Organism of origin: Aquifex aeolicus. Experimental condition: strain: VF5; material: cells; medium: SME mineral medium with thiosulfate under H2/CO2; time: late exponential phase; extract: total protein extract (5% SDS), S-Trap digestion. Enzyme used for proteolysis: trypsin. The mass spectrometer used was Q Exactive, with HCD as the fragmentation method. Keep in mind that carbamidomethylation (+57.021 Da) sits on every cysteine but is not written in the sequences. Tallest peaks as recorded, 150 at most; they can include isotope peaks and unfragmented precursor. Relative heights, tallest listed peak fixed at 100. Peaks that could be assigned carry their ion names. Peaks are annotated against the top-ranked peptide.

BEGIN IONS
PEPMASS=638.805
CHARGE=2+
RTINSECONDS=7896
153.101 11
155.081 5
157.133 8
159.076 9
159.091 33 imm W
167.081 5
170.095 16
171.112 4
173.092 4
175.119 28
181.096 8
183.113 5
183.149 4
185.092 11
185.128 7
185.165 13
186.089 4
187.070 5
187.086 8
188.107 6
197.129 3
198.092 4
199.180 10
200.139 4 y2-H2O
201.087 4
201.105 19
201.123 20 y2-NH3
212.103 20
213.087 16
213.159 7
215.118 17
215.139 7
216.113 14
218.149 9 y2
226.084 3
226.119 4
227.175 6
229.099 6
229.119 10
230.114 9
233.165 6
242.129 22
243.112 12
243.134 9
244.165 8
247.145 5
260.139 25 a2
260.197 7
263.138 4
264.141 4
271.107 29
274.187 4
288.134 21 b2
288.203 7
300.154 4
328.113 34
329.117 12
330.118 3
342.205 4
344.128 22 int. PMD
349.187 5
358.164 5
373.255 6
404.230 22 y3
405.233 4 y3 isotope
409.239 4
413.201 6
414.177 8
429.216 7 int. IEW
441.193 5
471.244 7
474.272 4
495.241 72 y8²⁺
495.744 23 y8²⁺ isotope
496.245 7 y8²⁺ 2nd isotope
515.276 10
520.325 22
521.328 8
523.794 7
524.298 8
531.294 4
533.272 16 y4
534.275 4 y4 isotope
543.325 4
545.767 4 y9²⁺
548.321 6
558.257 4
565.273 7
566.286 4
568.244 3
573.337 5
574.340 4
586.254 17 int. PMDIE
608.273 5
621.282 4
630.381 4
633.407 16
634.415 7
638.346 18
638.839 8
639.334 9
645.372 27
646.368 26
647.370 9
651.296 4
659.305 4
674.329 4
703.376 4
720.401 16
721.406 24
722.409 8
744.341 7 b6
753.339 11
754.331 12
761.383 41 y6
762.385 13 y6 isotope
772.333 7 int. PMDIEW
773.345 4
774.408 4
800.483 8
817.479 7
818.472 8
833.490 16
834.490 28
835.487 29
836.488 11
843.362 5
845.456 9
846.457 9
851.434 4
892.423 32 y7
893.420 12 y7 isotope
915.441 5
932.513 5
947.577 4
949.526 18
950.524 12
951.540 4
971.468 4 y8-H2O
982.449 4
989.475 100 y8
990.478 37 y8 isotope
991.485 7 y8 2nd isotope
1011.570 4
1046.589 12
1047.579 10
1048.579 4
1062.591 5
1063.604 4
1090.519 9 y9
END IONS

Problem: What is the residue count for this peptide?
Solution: Its length is 10 residues.

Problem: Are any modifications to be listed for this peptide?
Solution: No, none to report.

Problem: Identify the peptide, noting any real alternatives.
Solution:
* WTPMDIEWAK | 99%

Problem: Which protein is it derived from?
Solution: Phosphoenolpyruvate synthase (ppsA, O67899), residues 319 to 328.

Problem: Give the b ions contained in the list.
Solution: b2 and b6.